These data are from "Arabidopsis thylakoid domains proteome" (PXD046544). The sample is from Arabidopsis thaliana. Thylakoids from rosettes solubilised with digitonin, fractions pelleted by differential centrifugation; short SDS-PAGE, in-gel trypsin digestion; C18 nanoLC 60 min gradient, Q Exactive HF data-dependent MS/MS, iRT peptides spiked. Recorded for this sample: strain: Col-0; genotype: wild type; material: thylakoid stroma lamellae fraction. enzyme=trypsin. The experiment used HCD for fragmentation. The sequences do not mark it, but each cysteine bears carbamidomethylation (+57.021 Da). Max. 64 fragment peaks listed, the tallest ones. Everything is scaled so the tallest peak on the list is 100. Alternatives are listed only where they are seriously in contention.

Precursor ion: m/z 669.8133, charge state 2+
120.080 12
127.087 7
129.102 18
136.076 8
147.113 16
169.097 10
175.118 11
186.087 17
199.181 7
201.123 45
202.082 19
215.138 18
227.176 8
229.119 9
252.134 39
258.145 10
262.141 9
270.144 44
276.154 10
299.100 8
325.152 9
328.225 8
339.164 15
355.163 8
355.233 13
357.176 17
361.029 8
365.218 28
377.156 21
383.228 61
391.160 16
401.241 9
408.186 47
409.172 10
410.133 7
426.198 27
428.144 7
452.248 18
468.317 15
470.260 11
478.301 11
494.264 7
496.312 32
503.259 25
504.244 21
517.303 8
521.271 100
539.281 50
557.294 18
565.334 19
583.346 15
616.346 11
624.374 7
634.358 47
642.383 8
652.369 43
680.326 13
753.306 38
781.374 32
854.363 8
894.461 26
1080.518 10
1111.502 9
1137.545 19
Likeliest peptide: SNGGELTM[Dioxidation]GAIEK
Certainty: 90%
Modified residues: dioxidation on M8
Calculated monoisotopic mass: 1337.6133 Da
Precursor error: -0.9 ppm
Share of listed intensity explained: 15%
Backbone bonds with an ion: 7 of 12
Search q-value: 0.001
Residues whose order the peaks leave open: S1-N2, G4-E5, M8-I11
Explained peaks: 129.10 y(1)-H2O+, 147.11 y(1)+, 202.08 b(2)+, 258.15 y(2)-H2O+, 276.15 y(2)+, 299.10 b(4)-NH3+, 428.14 b(5)-NH3+, 680.33 y(6)+, 781.37 y(7)+, 894.46 y(8)+, 1080.52 y(10)+, 1137.55 y(11)+